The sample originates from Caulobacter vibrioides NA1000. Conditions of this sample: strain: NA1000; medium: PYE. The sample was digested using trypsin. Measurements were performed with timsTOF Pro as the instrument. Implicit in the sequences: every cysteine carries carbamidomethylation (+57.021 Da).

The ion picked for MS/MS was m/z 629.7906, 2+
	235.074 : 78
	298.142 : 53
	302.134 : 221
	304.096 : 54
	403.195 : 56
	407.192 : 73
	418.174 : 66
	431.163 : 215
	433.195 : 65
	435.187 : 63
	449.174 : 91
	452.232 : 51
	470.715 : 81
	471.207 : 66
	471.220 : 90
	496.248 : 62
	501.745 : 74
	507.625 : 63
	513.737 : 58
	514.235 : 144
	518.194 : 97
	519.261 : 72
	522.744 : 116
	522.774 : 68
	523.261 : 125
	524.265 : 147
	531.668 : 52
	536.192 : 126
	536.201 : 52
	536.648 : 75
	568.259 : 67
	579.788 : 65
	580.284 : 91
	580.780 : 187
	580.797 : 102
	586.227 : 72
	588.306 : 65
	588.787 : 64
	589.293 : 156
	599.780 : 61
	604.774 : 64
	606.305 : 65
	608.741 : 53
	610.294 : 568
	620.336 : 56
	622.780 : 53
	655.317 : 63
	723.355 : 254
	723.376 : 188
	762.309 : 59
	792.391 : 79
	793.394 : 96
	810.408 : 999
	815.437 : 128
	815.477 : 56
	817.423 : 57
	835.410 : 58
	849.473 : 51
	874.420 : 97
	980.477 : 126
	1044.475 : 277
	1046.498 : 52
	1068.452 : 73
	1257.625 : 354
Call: DVSM[Oxidation]SLSANYR
Est. probability: 0.99
Close rivals: n/a
Mods: oxidation on M4
Formula: C51H83N15O20S
Precursor mass error: +0.6 ppm
Bonds covered: 6 of 10
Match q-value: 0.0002
Protein: Putative outer membrane protein CC_0351 (CC_0351, Q9AB80)
Protein's organism: Caulobacter vibrioides
Precursor neutral mass: 1257.567 Da
Peak identities: 810.408: y7+; 610.294: y5+; 1044.475: y9+; 302.134: b3+; 431.163: b4-H2O+; 723.376: y6+; 980.477: y9-CH4SO+; 523.261: y4+; 522.744: y9++; 518.194: b5-H2O+; 449.174: b4+; 471.220: y8-NH3++ M+1; 470.715: y8-NH3++; 792.391: y7-H2O+; 235.074: SM[Oxidation] internal; 435.187: SM[Oxidation]SL internal; 513.737: y9-H2O++; 536.201: b5+